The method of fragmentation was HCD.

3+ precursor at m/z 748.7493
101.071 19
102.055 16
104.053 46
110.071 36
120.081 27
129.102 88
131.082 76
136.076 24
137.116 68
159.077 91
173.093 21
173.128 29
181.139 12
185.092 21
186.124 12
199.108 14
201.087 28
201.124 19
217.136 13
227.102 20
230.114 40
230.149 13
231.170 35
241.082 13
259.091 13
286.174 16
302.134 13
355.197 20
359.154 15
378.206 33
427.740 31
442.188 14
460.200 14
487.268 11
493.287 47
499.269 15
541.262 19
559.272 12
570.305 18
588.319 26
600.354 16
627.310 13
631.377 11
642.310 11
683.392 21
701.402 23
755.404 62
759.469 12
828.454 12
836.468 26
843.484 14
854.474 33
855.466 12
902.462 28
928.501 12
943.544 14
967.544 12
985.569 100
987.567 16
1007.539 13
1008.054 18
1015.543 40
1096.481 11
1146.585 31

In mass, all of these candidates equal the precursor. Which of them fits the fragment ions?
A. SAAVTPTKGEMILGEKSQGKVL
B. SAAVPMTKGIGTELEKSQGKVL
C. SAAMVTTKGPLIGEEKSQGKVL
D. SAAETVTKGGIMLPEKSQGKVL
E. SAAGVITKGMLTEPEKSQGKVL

Which one? D, SAAETVTKGGIMLPEKSQGKVL.

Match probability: 99%
Annotation:
985.569 y9+
159.077 b2+
131.082 a2+
493.287 y9++
104.053 imm. M
1015.543 b11+
230.114 b3+
231.170 y2+
1146.585 b12+
173.128 internal TV-CO
201.087 internal AE
902.462 b10+
173.093 internal AE-CO
355.197 internal PEK
227.102 internal PE
201.124 internal TV
101.071 imm. Q
541.262 b6-H2O+
1008.054 y19++
102.055 imm. E
359.154 b4+
499.269 b11-H2O++
199.108 internal PE-CO
442.188 b5-H2O+
843.484 y16++
943.544 y18++
460.200 b5+
230.149 internal TK
1007.539 b20++
627.310 internal PEKSQG
302.134 internal AET
186.124 internal KG
759.469 y7+
559.272 b6+
967.544 y9-H2O+
642.310 b7-H2O+
631.377 y6+